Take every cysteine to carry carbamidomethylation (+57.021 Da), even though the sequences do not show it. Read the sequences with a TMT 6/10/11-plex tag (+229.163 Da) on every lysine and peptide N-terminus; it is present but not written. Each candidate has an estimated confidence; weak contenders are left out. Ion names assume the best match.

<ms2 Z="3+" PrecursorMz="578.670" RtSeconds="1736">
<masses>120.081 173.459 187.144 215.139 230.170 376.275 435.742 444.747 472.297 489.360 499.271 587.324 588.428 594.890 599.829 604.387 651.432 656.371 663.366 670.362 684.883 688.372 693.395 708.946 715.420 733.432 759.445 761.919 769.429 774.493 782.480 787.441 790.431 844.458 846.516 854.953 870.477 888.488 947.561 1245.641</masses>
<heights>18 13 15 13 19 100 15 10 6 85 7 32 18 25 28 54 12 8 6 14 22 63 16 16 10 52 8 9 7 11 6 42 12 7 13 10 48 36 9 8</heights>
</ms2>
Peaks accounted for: 376.275 is y1, 489.360 is y2, 604.387 is y3, 733.432 is y4, 846.516 is y5, 947.561 is y6, 472.297 is b2, 587.324 is b3, 688.372 is b4, 787.441 is b5, 888.488 is b6, 1245.641 is b9, 715.420 is y4-H2O, 670.362 is b4-H2O, 769.429 is b5-H2O, 870.477 is b6-H2O, 759.445 is a5, 187.144 is internal-TL-CO, 215.139 is internal-TL, 230.170 is cleaved tag
Best candidate: ELDTVTLEDIK (near certain)
Calculated monoisotopic mass: 1732.9864 Da
Share of listed intensity explained: 70%
Bonds covered: 9 of 10
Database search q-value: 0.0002
Source protein: 26S proteasome non-ATPase regulatory subunit 3 (PSMD3, O43242)
Location: 66-76
Taxon: Homo sapiens

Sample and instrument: The sample comes from Homo sapiens. The sample: material: sperm from semen; clinical group: normal. Proteins were cut into peptides with trypsin. Fragmentation: HCD; instrument: Orbitrap Fusion.